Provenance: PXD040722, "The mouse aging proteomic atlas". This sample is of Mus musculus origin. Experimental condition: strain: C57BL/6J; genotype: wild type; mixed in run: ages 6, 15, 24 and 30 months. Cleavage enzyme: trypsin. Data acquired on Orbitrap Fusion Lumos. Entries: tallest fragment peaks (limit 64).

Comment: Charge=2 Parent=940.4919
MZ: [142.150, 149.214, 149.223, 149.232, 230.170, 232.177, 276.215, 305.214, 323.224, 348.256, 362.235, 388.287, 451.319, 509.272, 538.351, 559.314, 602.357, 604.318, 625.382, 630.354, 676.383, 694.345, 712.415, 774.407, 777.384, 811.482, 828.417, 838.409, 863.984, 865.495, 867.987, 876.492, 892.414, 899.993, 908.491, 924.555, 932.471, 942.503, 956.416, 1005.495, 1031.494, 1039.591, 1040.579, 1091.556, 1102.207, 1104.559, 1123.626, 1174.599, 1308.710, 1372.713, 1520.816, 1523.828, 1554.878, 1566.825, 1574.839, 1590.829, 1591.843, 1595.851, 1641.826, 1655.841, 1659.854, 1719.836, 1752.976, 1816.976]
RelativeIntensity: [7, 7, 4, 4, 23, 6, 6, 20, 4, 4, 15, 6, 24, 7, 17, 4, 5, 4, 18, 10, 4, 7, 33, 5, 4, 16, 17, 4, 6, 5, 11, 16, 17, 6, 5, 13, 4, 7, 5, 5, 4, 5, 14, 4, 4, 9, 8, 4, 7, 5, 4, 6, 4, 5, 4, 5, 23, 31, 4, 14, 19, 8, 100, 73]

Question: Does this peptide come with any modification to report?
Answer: Yes; a TMTpro tag on the N-terminus, oxidation on M2, oxidation on M6 and a TMTpro tag on K13.

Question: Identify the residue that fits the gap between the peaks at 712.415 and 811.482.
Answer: Observed difference: 99.067. Matching residue: valine (V). Residue mass: 99.068.

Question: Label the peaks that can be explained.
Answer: 305.21 is cleaved tag, 362.24 is b1, 451.32 is y1, 509.27 is b2, 538.35 is y2, 559.31 is b4-CH4SO, 625.38 is y3, 630.35 is b5-CH4SO, 694.35 is b5, 712.42 is y4, 777.38 is b6-CH4SO, 811.48 is y5, 892.41 is b7-CH4SO, 908.49 is prec-CH4SO 2+, 956.42 is b7, 1005.50 is b8-CH4SO, 1039.59 is y7, 1104.56 is b9-CH4SO

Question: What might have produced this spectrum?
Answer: (tmtpro)-GM(ox)GGAM(ox)DLVSSSK(tmtpro) - near certain, 99%

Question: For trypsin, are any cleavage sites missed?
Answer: No missed sites.